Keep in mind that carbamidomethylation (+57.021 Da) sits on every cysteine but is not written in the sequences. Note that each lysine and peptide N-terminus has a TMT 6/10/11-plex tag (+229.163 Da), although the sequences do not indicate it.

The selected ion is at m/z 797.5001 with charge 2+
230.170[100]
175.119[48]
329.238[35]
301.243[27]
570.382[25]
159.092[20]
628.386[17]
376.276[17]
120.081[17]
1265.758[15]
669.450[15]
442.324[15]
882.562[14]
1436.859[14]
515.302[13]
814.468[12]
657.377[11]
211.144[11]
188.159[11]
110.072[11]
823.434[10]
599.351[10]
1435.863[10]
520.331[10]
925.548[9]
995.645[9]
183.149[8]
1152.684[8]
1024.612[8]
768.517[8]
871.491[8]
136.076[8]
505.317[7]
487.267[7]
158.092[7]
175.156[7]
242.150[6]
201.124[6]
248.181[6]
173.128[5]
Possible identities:
1. VLQVVNLPIVDR (prob. 0.99)
PTMs: only the fixed ones; Precursor error: +2.5 ppm; Explained intensity: 63%; Organism: Canis lupus; Observed mass: 1592.986 Da
Ions assigned:
158.092	y1-NH3
175.119	y1
183.149	internal LP-CO
211.144	internal LP
230.170	whole tag
242.150	internal LQ
301.243	a1
329.238	b1
442.324	b2
570.382	b3
599.351	y5
669.450	b4
768.517	b5
882.562	b6
925.548	y8
995.645	b7
1024.612	y9
1152.684	y10
1265.758	y11

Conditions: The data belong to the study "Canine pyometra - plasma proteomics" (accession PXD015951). Sample source (organism): Canis lupus familiaris. Experimental condition: material: blood plasma. Cleavage enzyme: trypsin. Instrument = Q Exactive Plus.